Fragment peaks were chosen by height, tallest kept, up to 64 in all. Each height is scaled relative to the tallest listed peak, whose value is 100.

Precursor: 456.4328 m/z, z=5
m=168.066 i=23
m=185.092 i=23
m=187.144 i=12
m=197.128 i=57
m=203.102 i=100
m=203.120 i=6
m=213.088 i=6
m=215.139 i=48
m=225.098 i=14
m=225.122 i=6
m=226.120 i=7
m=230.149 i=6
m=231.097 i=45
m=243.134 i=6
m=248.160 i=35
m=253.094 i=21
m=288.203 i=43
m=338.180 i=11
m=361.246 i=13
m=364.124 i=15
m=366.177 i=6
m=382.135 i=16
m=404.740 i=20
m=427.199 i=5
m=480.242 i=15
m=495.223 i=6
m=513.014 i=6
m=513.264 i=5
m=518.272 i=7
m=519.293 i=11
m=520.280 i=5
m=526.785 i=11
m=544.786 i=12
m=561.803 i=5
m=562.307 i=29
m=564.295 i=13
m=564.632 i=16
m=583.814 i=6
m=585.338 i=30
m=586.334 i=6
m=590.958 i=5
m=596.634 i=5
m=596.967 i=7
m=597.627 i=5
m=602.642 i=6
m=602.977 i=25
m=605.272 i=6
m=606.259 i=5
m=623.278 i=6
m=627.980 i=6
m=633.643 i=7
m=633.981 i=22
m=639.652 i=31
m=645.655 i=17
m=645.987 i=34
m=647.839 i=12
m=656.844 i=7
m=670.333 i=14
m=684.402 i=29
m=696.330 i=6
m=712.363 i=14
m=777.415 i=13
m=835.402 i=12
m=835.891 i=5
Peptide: TELEDHLQEEQNKVSHLTK 0.99
Calculated monoisotopic mass: 2277.1237 Da
Protein: Myosin motor domain-containing protein (NEMVEDRAFT_v1g60683, A7RUF8)
Observed mass: 2277.128 Da
Residues whose order the peaks leave open: T1-E2, L7-Q8, E9-K13, S15-H16, T18-K19
Matched peaks:
mz,ion
203.10,a2
213.09,b2-H2O
230.15,y2-H2O
231.10,b2
248.16,y2
338.18,internal-SHL
361.25,y3
364.12,internal-EDH-H2O
366.18,internal-DHL
382.14,internal-EDH
519.29,y9-NH3^2+
564.30,y14^3+
564.63,y14^3+ M+1
583.81,y10-NH3^2+
585.34,y5
602.64,y15^3+
645.66,y16^3+
645.99,y16^3+ M+1
647.84,y11-H2O^2+
656.84,y11^2+
684.40,y6
712.36,y12-NH3^2+
777.42,y13^2+

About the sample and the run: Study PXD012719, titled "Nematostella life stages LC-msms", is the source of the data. The sample was obtained from Nematostella vectensis. Enzyme: trypsin. Measured on Q Exactive (HCD).